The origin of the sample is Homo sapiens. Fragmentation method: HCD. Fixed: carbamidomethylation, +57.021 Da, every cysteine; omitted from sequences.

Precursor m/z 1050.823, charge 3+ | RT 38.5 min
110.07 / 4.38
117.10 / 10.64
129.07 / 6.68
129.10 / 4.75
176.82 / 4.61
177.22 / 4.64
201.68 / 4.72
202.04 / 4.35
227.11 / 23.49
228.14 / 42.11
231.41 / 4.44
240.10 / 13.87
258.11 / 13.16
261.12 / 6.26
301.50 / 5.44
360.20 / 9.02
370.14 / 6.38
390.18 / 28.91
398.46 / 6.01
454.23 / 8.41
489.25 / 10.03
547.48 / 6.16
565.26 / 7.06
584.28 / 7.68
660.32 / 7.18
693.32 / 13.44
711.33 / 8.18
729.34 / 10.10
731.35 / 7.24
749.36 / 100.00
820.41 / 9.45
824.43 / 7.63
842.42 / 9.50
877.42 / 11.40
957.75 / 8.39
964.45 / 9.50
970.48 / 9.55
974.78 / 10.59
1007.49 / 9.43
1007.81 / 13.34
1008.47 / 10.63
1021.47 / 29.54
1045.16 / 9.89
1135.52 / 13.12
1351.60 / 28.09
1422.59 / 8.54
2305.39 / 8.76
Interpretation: EQPSSTVLQGQQQAASSASENGSGAPYVYHA selected as M+1
Match confidence: probable
Alternative assignments: -
Modified residues: none; Formula: C132H201N39O51; Share of listed intensity explained: 59%; Backbone bonds with an ion: 14 of 30; Protein match: Upstream-binding protein 1 (UBP1, Q9NZI7); Protein's organism: Homo sapiens; Observed mass: 3149.447 Da (M+1 peak); Stretches of unproven order: E1-Q2, P3-V7, G10-A18, S19-E20, P26-Y27, H30-A31
Peaks accounted for: {"227.11": "y2", "390.18": "y3", "489.25": "y4", "749.36": "y6", "820.41": "y7", "877.42": "y8", "964.45": "y9", "1021.47": "y10", "1135.52": "y11", "1351.60": "y13", "258.11": "b2", "729.34": "b7", "842.42": "b8", "970.48": "b9", "240.10": "b2-H2O", "711.33": "b7-H2O", "824.43": "b8-H2O", "129.07": "internal GA", "261.12": "internal PY", "110.07": "H immonium"}